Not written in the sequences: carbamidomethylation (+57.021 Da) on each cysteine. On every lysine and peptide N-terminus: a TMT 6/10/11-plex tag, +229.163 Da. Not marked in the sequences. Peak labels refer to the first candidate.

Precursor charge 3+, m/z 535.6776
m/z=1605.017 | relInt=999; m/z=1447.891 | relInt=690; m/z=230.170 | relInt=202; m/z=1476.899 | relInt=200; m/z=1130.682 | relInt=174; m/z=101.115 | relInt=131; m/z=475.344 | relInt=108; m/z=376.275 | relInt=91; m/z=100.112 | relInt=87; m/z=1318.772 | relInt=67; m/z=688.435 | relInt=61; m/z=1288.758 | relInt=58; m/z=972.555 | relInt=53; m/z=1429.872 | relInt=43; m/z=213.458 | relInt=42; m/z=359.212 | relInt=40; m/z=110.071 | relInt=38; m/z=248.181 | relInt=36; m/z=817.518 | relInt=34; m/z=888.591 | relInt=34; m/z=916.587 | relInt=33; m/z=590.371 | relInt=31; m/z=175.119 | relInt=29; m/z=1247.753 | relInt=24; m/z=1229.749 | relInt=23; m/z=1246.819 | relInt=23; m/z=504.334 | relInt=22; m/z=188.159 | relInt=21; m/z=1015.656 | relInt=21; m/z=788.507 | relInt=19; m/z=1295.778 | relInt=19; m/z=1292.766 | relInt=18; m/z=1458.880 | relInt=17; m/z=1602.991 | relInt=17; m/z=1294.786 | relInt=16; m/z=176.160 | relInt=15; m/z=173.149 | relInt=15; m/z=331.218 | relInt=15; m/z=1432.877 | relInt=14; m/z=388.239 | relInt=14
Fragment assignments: [(376.275, "y1 +K"), (475.344, "y2 +V"), (590.371, "y3 +D"), (788.507, "y5 +VV"), (1246.819, "y7 +TK"), (359.212, "b1 +E"), (817.518, "b3 +TK"), (916.587, "b4 +V"), (1015.656, "b5 +V"), (1130.682, "b6 +D"), (1229.749, "b7 +V"), (331.218, "a1"), (888.591, "a4"), (1605.017, "p"), (230.170, "cleaved tag")]
Candidate peptides:
1. ETKVVDVK	99%
Modified residues: only the fixed ones | Chemical formula: C64[13C]12H132N13[15N]3O20 | Protein match: Echinoderm microtubule-associated protein-like 2 (EML2, O95834) | Protein positions: 195-202 | Precursor neutral mass: 1604.011 Da

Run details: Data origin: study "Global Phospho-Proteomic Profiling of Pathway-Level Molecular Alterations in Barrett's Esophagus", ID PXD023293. Sample source (organism): Homo sapiens. Sample conditions: material: esophageal biopsy; multiplexed: Barrett's esophagus, paired adjacent normal and non-Barrett's control biopsies. Digest: trypsin. The spectra were recorded on Q Exactive HF-X. Processing: isotope clusters collapsed and converted to charge 1; other peaks left as measured.